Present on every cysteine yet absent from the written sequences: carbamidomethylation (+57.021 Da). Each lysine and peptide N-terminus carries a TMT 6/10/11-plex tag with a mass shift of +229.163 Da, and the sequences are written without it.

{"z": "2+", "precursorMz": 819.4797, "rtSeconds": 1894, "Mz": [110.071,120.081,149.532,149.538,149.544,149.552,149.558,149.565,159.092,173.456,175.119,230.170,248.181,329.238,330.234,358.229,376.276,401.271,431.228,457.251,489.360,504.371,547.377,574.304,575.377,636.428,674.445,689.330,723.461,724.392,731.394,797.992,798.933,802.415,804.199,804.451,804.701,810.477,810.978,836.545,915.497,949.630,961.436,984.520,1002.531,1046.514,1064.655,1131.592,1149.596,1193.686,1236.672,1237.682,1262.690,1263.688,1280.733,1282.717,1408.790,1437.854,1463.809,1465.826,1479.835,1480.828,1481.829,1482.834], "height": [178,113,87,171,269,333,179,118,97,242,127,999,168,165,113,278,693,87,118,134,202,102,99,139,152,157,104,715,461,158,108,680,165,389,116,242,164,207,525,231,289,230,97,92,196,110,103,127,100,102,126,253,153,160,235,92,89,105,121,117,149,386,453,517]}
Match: QSEDIISFIK - firm, 99%
PTMs: only the fixed ones
Molecular formula: C69[13C]8H126N14[15N]2O22
Precursor error: +0.4 ppm
Matched intensity: 45%
Bonds covered: 8 of 9
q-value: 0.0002
Source protein: Dynein axonemal heavy chain 8 (DNAH8, Q96JB1)
Location: 875-884
Annotation:
m/z 120.081: immonium F
m/z 230.170: tag ion
m/z 330.234: a1
m/z 358.229: b1
m/z 376.276: y1
m/z 489.360: y2
m/z 574.304: b3
m/z 636.428: y3
m/z 689.330: b4
m/z 723.461: y4
m/z 802.415: b5
m/z 810.477: parent-H2O^2
m/z 836.545: y5
m/z 915.497: b6
m/z 949.630: y6
m/z 984.520: b7-H2O
m/z 1002.531: b7
m/z 1064.655: y7
m/z 1131.592: b8-H2O
m/z 1149.596: b8
m/z 1262.690: b9
m/z 1263.688: b9 13C
m/z 1280.733: y9

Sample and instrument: This one is from Homo sapiens. Sample conditions: material: sperm from semen; clinical group: normal. Digestion enzyme: trypsin. Acquisition details: instrument Orbitrap Fusion, fragmentation HCD.